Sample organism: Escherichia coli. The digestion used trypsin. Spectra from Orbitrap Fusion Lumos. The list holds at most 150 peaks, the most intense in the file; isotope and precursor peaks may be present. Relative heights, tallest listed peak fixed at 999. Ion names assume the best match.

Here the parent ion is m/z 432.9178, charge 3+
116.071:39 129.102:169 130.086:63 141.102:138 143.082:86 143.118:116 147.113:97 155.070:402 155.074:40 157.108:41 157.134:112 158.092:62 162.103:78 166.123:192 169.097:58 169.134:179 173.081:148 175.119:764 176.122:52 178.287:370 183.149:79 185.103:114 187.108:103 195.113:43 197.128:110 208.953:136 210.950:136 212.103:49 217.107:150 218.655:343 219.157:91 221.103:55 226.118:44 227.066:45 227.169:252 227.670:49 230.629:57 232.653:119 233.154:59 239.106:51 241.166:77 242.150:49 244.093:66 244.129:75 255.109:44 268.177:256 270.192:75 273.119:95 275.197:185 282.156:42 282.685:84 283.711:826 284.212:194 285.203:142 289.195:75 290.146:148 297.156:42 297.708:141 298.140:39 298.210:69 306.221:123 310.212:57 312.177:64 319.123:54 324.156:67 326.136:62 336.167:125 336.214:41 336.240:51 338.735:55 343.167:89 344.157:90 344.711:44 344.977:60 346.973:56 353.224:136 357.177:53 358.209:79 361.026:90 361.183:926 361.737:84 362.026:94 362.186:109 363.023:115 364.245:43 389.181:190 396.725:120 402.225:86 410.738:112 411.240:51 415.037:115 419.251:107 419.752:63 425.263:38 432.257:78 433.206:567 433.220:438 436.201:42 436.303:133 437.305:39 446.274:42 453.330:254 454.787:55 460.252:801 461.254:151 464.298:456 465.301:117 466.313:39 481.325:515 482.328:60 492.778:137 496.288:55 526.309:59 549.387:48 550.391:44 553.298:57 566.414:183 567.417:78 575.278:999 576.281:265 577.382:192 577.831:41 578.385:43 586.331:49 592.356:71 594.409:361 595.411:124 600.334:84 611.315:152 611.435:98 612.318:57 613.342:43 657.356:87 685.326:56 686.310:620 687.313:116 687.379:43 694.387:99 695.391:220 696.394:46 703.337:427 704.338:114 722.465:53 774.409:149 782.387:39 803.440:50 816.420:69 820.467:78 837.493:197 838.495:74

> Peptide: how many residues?
11 residues.

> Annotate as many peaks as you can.
175.12 y1+, 290.15 y2+, 361.18 y3+, 460.25 y4+, 230.63 y4++, 575.28 y5+, 703.34 y6+, 816.42 y7+, 285.20 b2+, 481.33 b4+, 241.17 b4++, 594.41 b5+, 297.71 b5++, 722.47 b6+, 361.74 b6++, 837.49 b7+, 419.25 b7++, 157.11 y1-H2O+, 158.09 y1-NH3+, 273.12 y2-NH3+, 344.16 y3-NH3+, 685.33 y6-H2O+, 686.31 y6-NH3+, 268.18 b2-NH3+, 364.25 b3-H2O+, 464.30 b4-NH3+, 232.65 b4-NH3++, 577.38 b5-NH3+, 289.20 b5-NH3++, 353.22 b6-NH3++, 820.47 b7-NH3+, 410.74 b7-NH3++, 453.33 a4+, 566.41 a5+, 169.13 int(PV-CO), 197.13 int(PV), 242.15 int(LQ), 244.09 int(QD), 310.21 int(PVL), 357.18 int(LQD), 466.31 int(RPVL), 553.30 int(PVLQD), 176.12 y1+ M+1, 233.15 b4-NH3++ M+1, 298.21 b5++ M+1, 362.19 y3+ M+1, 411.24 b7-NH3++ M+1, 419.75 b7++ M+1, 461.25 y4+ M+1, 465.30 b4-NH3+ M+1, 482.33 b4+ M+1, 567.42 a5+ M+1, 576.28 y5+ M+1, 578.39 b5-NH3+ M+1, 595.41 b5+ M+1, 687.31 y6-NH3+ M+1, 704.34 y6+ M+1, 838.50 b7+ M+1

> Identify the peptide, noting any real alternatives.
* KRPVLQDVADR - very strong, 99%

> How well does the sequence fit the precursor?
Against the calculated m/z of 432.9176, the error is +0.5 ppm.

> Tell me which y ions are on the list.
y1, y2, y3, y4, y5, y6 and y7.

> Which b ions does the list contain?
b2, b4, b5, b6 and b7.

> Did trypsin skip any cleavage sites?
1, located after K1.